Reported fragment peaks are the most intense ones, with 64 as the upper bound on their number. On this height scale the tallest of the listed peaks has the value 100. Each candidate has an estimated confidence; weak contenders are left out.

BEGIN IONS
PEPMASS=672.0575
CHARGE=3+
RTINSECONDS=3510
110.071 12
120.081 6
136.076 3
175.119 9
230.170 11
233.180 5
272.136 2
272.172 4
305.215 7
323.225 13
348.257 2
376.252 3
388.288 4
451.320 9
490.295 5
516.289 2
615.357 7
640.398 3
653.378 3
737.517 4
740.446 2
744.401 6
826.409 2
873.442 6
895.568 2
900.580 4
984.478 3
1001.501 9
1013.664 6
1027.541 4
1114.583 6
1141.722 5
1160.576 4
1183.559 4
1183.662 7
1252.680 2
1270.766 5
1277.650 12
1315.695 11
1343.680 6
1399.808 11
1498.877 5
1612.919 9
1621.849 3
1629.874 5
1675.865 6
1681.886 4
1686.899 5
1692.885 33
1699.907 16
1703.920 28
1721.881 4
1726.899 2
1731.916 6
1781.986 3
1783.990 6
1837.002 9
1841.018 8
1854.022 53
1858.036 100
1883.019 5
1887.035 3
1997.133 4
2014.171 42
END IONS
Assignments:
mz,ion
175.12,y1
516.29,y4
615.36,y5
744.40,y6
873.44,y7
1001.50,y8
1114.58,y9
1277.65,y10
737.52,b1
900.58,b2
1013.66,b3
1141.72,b4
1270.77,b5
1399.81,b6
1498.88,b7
1612.92,b8
272.14,y2-NH3
984.48,y8-NH3
2014.17,precursor
136.08,imm. Y
305.22,cleaved tag
Call: (tmtpro)-K(tmtpro)YLQEEVNINR [0.99]
Mods: a TMTpro tag on the N-terminus and a TMTpro tag on K1 | Theoretical neutral mass: 2013.1504 Da | Error: +0.1 ppm | Intensity explained: 28% | Bond coverage: 9 of 10 | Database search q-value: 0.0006 | Neutral mass: 2013.151 Da | Specificity: one end was not made by the enzyme

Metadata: Sample organism: Rattus norvegicus. Conditions of this sample: material: hippocampus; time: young adult (8 weeks old at start); tmt mix: ethanol gavage and water gavage rats; fraction: 7. The digesting enzyme was trypsin. The mass spectrometer was Q Exactive HF.